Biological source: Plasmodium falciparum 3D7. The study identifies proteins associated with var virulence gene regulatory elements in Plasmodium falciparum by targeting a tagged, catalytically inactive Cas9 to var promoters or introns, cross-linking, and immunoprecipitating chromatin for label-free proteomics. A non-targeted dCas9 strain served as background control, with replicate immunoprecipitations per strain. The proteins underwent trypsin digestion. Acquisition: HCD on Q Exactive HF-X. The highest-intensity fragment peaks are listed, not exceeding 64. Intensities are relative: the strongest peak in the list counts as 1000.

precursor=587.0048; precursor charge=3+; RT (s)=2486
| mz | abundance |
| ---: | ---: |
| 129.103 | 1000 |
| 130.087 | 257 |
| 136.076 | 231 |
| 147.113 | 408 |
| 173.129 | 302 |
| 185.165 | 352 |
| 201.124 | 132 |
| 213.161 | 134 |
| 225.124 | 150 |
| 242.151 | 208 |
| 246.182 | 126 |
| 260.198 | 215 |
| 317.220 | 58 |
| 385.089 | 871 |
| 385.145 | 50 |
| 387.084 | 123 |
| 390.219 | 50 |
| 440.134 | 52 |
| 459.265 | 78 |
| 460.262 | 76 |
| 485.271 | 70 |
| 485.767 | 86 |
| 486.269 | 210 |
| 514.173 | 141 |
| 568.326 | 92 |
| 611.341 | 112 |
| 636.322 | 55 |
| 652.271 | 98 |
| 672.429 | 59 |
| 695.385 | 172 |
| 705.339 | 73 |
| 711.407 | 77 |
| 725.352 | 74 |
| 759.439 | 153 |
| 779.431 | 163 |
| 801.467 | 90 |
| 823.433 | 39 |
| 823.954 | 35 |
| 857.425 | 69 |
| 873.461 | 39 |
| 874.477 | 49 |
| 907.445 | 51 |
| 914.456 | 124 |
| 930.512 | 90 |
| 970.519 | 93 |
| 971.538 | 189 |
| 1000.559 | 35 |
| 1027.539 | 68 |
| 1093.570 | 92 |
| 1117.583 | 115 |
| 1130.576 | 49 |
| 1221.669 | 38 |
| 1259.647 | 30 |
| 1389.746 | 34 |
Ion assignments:
m/z 147.113: y1 +K
m/z 260.198: y2 +I
m/z 672.429: y6
m/z 801.467: y7 +E
m/z 930.512: y8 +E
m/z 1093.570: y9 +Y
m/z 1221.669: y10 +K
m/z 611.341: y10++
m/z 1389.746: y12 +PA
m/z 695.385: y12++
m/z 759.439: y13++ +K
m/z 242.151: b2 +LQ
m/z 129.103: y1-H2O
m/z 130.087: y1-NH3
m/z 225.124: b2-NH3
m/z 136.076: immonium Y
Best match: LQKPAKYEEVALEIK
Confidence: 0.99
Close rivals: none
Elemental formula: C81H135N19O24 | Monoisotopic mass: 1757.9927 Da | Intensity explained: 42% | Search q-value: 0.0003 | Protein match: Glyceraldehyde-3-phosphate dehydrogenase (PF3D7_1462800, Q8IKK7) | Protein positions: 252-266 | Neutral mass: 1757.993 Da